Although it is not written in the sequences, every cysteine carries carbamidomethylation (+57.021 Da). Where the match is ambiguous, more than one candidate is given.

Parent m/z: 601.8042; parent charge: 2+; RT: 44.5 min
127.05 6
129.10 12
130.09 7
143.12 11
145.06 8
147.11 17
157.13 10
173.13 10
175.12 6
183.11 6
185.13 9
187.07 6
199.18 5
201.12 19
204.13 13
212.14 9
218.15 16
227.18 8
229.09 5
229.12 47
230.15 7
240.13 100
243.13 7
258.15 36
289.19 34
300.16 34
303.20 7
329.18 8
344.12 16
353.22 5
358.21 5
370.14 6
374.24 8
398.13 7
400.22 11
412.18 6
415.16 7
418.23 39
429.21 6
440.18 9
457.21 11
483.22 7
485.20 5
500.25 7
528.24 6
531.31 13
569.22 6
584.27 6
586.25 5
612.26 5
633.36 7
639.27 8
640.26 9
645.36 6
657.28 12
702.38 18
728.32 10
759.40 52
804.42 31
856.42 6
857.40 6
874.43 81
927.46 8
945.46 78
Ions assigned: 147.11 = y1 | 218.15 = y2 | 289.19 = y3 | 418.23 = y4 | 531.31 = y5 | 645.36 = y6 | 702.38 = y7 | 759.40 = y8 | 874.43 = y9 | 945.46 = y10 | 145.06 = b2 | 258.15 = b3 | 329.18 = b4 | 129.10 = y1-18 | 130.09 = y1-17 | 201.12 = y2-17 | 400.22 = y4-18 | 856.42 = y9-18 | 857.40 = y9-17 | 927.46 = y10-18 | 127.05 = b2-18 | 240.13 = b3-18 | 483.22 = b6-18 | 230.15 = a3 | 157.13 = int IA-28 | 185.13 = int IA | 187.07 = int AN(+0.98) | 229.09 = int GGN | 243.13 = int IE | 300.16 = int IAN(+0.98) | 344.12 = int N(+0.98)GGN
Match: GSIAN(+0.98)GGNIEAAK
Chance of being right: 99%
Molecular formula: C49H83N15O20; Theoretical neutral mass: 1201.5939 Da; Precursor error: -0.0 ppm; Intensity explained: 69%; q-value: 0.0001; Species: Fusobacterium nucleatum; Order not fixed by the main ion series: G1-S2

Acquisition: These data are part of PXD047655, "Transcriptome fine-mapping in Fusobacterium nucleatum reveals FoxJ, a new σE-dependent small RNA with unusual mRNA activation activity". The sample material stems from Fusobacterium nucleatum subsp. nucleatum ATCC 23726. Sample details: strain: ATCC 23726; material: cells; genome: NZ_CP028109.1. Proteins were cut into peptides with trypsin. Tandem mass spectra were obtained on Orbitrap Fusion by means of HCD fragmentation.